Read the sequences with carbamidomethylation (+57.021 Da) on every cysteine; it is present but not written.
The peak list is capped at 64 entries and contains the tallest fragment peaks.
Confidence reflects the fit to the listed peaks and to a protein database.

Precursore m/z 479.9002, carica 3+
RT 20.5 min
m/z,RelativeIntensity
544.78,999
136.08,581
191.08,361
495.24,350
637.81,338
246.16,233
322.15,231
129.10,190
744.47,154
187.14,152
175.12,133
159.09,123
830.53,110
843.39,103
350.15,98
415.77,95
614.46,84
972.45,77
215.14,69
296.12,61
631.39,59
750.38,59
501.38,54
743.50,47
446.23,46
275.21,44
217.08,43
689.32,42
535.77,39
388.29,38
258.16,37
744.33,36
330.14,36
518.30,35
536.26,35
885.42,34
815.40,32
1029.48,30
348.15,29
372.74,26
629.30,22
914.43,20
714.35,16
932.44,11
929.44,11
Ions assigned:
136.08: immonium Y
159.09: immonium W
175.12: y1
246.16: y2
322.15: a2
350.15: b2
446.23: y4
495.24: y9++
535.77: y10-H2O++
536.26: y10-NH3++
544.78: y10++
629.30: y11-NH3++
637.81: y11++
689.32: y6
885.42: y8-NH3
972.45: y9-NH3
Assignment: YWVSGRNEAEAR (prob. 0.99)
Chemical formula: C62H92N20O20
Error: -0.6 ppm
Observed mass: 1436.679 Da

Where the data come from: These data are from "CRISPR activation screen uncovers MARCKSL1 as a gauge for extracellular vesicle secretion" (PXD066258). Species sampled: Homo sapiens. TurboID streptavidin pull-down gel bands; reduction, alkylation, in-gel trypsin digestion. The peptides come from proteins digested with trypsin. Frag. method: HCD.